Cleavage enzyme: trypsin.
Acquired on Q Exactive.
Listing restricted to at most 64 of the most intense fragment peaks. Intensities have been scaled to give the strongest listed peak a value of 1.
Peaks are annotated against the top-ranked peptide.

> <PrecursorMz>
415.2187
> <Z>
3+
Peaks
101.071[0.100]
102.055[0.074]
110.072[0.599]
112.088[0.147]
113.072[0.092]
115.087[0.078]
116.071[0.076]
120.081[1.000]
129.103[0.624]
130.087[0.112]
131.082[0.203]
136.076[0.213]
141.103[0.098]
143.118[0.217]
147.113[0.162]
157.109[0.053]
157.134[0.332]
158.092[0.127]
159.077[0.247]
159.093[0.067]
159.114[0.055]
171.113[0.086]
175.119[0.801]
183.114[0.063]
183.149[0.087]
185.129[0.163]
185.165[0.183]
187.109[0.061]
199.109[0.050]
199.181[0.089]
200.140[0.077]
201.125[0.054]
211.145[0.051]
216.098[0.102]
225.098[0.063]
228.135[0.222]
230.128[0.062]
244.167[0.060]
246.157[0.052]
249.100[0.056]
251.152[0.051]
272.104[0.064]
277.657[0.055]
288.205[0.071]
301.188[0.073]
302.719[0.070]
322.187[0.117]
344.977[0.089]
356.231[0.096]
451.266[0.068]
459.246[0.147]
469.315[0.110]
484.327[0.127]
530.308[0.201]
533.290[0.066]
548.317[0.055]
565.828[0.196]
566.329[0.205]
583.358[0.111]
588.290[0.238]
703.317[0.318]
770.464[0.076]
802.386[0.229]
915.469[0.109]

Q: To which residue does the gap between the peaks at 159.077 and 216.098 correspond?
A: The spacing of 57.021 matches glycine (G), whose residue mass is 57.021.

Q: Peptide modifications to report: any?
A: No, none to report.

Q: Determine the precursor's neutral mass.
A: The m/z less the proton mass (1.00728), all multiplied by 3, is 1242.634 Da.

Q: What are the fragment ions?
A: 175.119: y1 +R, 322.187: y2 +F, 459.246: y3 +H, 230.128: y3 2+, 588.290: y4 +E, 703.317: y5 +D, 802.386: y6 +V, 915.469: y7 +L, 159.077: b2 +TG, 216.098: b3 +G, 157.109: y1-H2O, 158.092: y1-NH3, 131.082: a2, 143.118: internal GI-CO, 171.113: internal GI, 228.135: internal GGI, 102.055: E immonium, 110.072: H immonium, 112.088: R-NH3 immonium, 120.081: F immonium

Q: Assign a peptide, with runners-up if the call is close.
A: TGGILVDEHFR
Estimated confidence: almost certain

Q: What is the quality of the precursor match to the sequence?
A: By calculation the m/z is 415.2192, which means an error of -1.1 ppm.